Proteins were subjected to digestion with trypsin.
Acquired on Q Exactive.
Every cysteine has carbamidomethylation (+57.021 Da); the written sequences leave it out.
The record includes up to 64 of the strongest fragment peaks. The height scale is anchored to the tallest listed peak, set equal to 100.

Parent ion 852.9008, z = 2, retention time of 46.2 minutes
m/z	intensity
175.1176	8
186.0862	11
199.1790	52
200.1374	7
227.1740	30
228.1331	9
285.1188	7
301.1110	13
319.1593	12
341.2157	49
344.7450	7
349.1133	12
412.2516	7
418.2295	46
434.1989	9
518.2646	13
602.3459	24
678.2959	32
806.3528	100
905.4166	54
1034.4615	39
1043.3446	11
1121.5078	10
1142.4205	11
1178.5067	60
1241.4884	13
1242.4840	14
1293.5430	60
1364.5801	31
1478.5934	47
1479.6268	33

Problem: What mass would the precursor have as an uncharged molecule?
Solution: First m/z − 1.00728, then × 2: 1703.787 Da.

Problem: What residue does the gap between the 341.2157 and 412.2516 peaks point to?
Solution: It works out to 71.0359, which fits alanine (A) (residue mass 71.0371).

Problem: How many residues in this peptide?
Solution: 17 residues long.

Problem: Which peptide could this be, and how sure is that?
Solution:
- IINADGSEVGACGNATR | almost certain

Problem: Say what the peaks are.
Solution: y1 = 175.1176, y5 = 518.2646, y6 = 678.2959, y8 = 806.3528, y9 = 905.4166, y10 = 1034.4615, y11 = 1121.5078, y12 = 1178.5067, y13 = 1293.5430, y14 = 1364.5801, b2 = 227.1740, b3 = 341.2157, b4 = 412.2516, a2 = 199.1790, NA internal = 186.0862, IN-CO internal = 200.1374, IN internal = 228.1331, NAD internal = 301.1110

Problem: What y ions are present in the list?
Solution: y1, y5, y6, y8, y9, y10, y11, y12, y13 and y14.